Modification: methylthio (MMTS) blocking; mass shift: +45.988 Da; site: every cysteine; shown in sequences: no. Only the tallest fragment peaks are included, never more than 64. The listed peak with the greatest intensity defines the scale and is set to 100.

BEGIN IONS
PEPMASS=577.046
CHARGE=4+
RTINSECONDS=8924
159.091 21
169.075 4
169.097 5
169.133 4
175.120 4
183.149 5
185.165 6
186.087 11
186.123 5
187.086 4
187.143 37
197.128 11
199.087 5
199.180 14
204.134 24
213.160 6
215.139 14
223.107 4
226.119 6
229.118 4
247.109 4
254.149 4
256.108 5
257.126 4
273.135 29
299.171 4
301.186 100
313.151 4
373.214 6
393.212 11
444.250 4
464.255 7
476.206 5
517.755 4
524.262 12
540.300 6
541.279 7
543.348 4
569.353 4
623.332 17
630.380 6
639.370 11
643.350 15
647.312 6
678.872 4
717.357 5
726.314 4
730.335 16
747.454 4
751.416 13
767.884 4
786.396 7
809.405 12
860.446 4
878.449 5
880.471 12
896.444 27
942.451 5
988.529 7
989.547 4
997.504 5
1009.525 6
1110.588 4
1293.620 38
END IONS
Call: NWLTANALKPYHSWVYWR (confidence 90%)
Mods: none
Elemental formula: C112H153N29O25
Calculated monoisotopic mass: 2304.1592 Da
Bond coverage: 7 of 17
Source protein: Mannan polymerase I complex VAN1 subunit (VAN1, P23642)
Precursor neutral mass: 2304.155 Da
Order taken from the database: N1-A5, N6-K9, P10-H12, Y16-W17
Annotation: 159.091: imm(W); 175.120: y(1); 257.126: int ANA; 273.135: a(2); 299.171: int NAL; 524.262: y(3); 623.332: y(4); 647.312: y(9)²⁺; 809.405: y(5); 860.446: y(13)²⁺; 896.444: y(6); 1293.620: y(9)

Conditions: Source species: Saccharomyces cerevisiae. Conditions of this sample: material: whole cell lysate, affinity pulldown eluate; medium: YPD; time: mid-exponential phase. Protease used: trypsin. Spectrometer: Q Exactive.